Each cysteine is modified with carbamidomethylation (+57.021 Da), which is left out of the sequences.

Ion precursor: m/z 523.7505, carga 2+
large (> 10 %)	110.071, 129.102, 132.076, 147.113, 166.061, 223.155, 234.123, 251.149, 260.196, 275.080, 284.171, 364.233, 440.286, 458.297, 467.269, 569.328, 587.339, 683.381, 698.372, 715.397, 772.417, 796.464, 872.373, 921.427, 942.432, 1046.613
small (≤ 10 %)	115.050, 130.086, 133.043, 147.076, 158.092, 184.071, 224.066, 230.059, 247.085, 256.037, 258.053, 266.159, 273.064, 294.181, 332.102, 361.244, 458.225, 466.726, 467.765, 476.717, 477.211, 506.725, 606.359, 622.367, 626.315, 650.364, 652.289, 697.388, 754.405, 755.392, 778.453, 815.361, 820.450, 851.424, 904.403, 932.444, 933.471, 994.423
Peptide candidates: {"NCGQEPTLK": "99%"}
Calculated mass: 1045.4862 Da
Bonds covered: 8 of 8
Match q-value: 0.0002
Observed mass: 1045.486 Da
Assignments: y1 = 147.11, y2 = 260.20, y3 = 361.24, y4 = 458.30, y5 = 587.34, y6 = 715.40, y7 = 772.42, y8 = 932.44, y8^2 = 466.73, b2 = 275.08, b3 = 332.10, y1-H2O = 129.10, y1-NH3 = 130.09, y4-H2O = 440.29, y5-H2O = 569.33, y6-H2O = 697.39, y6-NH3 = 698.37, y7-H2O = 754.41, y7-NH3 = 755.39, b2-NH3 = 258.05, a2 = 247.09, immonium C(cam) = 133.04

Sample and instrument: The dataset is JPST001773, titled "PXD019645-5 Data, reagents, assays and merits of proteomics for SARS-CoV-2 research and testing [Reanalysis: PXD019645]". Digestion protease: trypsin. The instrument used was Orbitrap Fusion Lumos.